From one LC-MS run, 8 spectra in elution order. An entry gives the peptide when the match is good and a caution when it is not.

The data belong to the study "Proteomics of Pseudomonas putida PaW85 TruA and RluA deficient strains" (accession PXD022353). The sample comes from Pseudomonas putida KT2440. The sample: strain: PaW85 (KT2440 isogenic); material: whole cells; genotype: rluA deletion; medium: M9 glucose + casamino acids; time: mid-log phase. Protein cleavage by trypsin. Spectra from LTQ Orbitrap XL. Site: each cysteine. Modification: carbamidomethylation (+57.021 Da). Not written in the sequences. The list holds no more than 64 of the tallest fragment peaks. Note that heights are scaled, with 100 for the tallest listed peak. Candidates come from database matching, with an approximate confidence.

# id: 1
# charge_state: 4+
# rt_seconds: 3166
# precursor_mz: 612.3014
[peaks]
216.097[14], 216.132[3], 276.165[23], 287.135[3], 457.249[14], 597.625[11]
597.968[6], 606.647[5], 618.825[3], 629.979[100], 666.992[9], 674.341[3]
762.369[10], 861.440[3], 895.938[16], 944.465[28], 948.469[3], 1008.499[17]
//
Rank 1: AASQAQPPEAEQAVSHEQKPGQR via the M+2 peak (confidence 55%)
Explained peaks: int(SQ) at 216.097, int(ASQ) at 287.135, y4 at 457.249, y16+++ at 597.625, y11++ at 618.825, y17+++ at 629.979, y12-NH3++ at 674.341, y16++ at 895.938, y17++ at 944.465, y18++ at 1008.499

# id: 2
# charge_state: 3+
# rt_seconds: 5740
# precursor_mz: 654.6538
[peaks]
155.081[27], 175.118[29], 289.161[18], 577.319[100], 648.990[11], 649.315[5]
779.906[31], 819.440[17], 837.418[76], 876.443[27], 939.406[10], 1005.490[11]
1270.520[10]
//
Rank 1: DTLSEHGQAMAELPAHPR via the M+2 peak (confidence 60%); ESLSEHGQAMAELPAHPR via the M+2 peak (confidence 25%)
Different peptides fit this precursor.
Explained peaks (top candidate): y1 at 175.118, y5++ at 289.161, y5 at 577.319, y7 at 819.440, b9 at 939.406, b12 at 1270.520

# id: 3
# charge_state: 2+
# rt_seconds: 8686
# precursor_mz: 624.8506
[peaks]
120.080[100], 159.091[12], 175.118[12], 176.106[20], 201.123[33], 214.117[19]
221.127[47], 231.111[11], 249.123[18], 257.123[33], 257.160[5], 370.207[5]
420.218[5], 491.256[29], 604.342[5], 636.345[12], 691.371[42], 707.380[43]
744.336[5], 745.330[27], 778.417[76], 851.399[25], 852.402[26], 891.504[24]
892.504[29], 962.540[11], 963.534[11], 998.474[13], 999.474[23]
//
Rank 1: VGGAALAAFSQVR via the M+2 peak (confidence 99%)
Formula: C55H91N17O16 | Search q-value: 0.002
Explained peaks: F immonium at 120.080, y1 at 175.118, b3 at 214.117, int(GGAA) at 257.123, y2-NH3 at 257.160, y5 at 636.345, y6 at 707.380, y7 at 778.417, y8 at 891.504, y8 iso1 at 892.504, y9 at 962.540

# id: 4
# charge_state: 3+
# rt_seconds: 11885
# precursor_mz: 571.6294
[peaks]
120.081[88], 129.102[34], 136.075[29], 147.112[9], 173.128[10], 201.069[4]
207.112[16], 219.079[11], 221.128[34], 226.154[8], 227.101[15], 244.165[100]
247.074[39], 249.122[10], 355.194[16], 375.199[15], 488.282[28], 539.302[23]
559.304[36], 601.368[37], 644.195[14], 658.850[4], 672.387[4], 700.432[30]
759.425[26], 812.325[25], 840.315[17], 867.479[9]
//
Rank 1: TFFVECEVVLLNNK via the M+1 peak (confidence 99%)
Formula: C78H122N18O23S | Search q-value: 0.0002
Explained peaks: F immonium at 120.081, y1-H2O at 129.102, y1 at 147.112, a2 at 221.128, b2 at 249.122, y3 at 375.199, y4 at 488.282, y5 at 601.368, y11++ at 658.850, y6 at 700.432

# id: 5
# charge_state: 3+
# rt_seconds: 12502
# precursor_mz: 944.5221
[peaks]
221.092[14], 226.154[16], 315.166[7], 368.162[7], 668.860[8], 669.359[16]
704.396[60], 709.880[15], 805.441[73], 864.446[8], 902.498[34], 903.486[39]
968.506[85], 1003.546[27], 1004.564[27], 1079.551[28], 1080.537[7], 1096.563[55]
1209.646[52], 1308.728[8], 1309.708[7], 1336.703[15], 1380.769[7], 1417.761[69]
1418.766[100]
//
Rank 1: GLSPKPVSLNLDDIAVLQYTGGTTGLAK via the M+3 peak (confidence 90%)
Formula: C126H210N32O41 | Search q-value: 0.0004
Explained peaks: int(PK) at 226.154, int(SLN) at 315.166, b13++ at 668.860, b13++ iso1 at 669.359, y8 at 704.396, y9 at 805.441, y10 at 968.506, b19-H2O++ at 1003.546, y11 at 1096.563, y12 at 1209.646, y13 at 1308.728, b13 at 1336.703

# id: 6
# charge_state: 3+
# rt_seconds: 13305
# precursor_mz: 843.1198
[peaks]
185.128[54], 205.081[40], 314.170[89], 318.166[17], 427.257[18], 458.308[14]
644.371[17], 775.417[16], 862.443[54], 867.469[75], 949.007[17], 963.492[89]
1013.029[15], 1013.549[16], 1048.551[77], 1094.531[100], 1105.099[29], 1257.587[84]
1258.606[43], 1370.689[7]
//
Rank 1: LKPSNPAELDKLLDAAGYQALIGE via the M+1 peak (confidence 90%)
Formula: C113H184N28O37 | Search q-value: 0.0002
Explained peaks: y2 at 205.081, int(AEL) at 314.170, y3 at 318.166, b17++ at 867.469, b18++ at 949.007, b19++ at 1013.029, b20++ at 1048.551, b21++ at 1105.099

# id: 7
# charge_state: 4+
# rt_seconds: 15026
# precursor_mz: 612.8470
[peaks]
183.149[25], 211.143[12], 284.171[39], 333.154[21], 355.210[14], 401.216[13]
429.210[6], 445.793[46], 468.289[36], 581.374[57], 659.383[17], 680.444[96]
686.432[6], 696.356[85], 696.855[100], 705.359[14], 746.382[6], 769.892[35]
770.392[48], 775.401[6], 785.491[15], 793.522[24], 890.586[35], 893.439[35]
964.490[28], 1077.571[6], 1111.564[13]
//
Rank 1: QGFLAFTRPYLDFPIVILAHK via the M+2 peak (confidence 90%)
Formula: C120H180N28O27 | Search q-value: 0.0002
Explained peaks: int(PI-CO) at 183.149, int(PI) at 211.143, y2 at 284.171, b3 at 333.154, y3 at 355.210, b4-NH3 at 429.210, y8++ at 445.793, y4 at 468.289, y5 at 581.374, y6 at 680.444, b12-H2O++ at 696.356, b12-NH3++ at 696.855, b12++ at 705.359, b13-H2O++ at 769.892, b13-NH3++ at 770.392, y7 at 793.522, y8 at 890.586

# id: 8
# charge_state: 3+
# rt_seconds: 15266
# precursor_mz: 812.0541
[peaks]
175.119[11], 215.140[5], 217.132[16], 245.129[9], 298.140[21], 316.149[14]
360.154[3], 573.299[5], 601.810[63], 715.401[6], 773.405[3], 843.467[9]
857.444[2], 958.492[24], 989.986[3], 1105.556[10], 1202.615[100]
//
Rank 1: DSIIEDSDWAVPFDQLNEALR via the M+1 peak (confidence 90%)
Formula: C107H161N27O38 | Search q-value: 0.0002
Explained peaks: y1 at 175.119, int(PF-CO) at 217.132, int(PF) at 245.129, b3-H2O at 298.140, b3 at 316.149, int(PFD) at 360.154, y10++ at 601.810, y6 at 715.401, y7 at 843.467, y8 at 958.492, y9 at 1105.556, y10 at 1202.615